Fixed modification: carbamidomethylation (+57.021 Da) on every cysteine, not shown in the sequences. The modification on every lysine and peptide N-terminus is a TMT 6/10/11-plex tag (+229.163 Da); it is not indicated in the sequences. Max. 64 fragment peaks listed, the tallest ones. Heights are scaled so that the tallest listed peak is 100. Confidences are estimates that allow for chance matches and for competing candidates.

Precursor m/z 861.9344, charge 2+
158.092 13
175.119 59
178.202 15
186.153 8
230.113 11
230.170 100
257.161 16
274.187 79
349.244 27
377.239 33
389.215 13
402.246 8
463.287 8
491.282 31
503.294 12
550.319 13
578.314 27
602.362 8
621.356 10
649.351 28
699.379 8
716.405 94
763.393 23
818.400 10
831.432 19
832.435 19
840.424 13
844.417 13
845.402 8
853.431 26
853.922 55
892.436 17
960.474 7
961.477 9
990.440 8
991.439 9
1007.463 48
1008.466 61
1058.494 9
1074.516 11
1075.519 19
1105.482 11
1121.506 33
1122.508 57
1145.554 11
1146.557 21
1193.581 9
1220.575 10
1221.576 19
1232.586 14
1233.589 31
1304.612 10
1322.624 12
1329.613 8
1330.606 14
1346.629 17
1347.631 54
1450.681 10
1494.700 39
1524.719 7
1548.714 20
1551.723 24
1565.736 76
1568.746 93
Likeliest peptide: FNSANEDNVTQVR
How sure: 99%
Theoretical neutral mass: 1721.8536 Da
Error: +0.4 ppm
Cleavages seen: 12 of 12
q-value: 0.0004
Neutral mass: 1721.854 Da
Ions assigned: 175.119 (y1) | 274.187 (y2) | 402.246 (y3) | 503.294 (y4) | 602.362 (y5) | 716.405 (y6) | 831.432 (y7) | 960.474 (y8) | 1074.516 (y9) | 1145.554 (y10) | 1232.586 (y11) | 1346.629 (y12) | 377.239 (b1) | 491.282 (b2) | 578.314 (b3) | 649.351 (b4) | 763.393 (b5) | 892.436 (b6) | 1007.463 (b7) | 1121.506 (b8) | 1220.575 (b9) | 158.092 (y1-NH3) | 257.161 (y2-NH3) | 699.379 (y6-NH3) | 1329.613 (y12-NH3) | 990.440 (b7-NH3) | 349.244 (a1) | 463.287 (a2) | 550.319 (a3) | 621.356 (a4) | 230.113 (int TQ) | 230.170 (cleaved tag) | 832.435 (y7 M+1) | 961.477 (y8 M+1) | 991.439 (b7-NH3 M+1) | 1008.466 (b7 M+1)

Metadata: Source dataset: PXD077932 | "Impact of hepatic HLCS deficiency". The sample was prepared from Mus musculus. Experimental condition: run type: fraction series; material: liver; genotype: Hlcs floxed; time: 24 h fasted; tmt mix: eGFP-injected control and iCre-injected Hlcs liver knockout; fraction: 20. Enzyme: trypsin. The mass spectrometer used was Orbitrap Fusion Lumos, with HCD as the fragmentation method.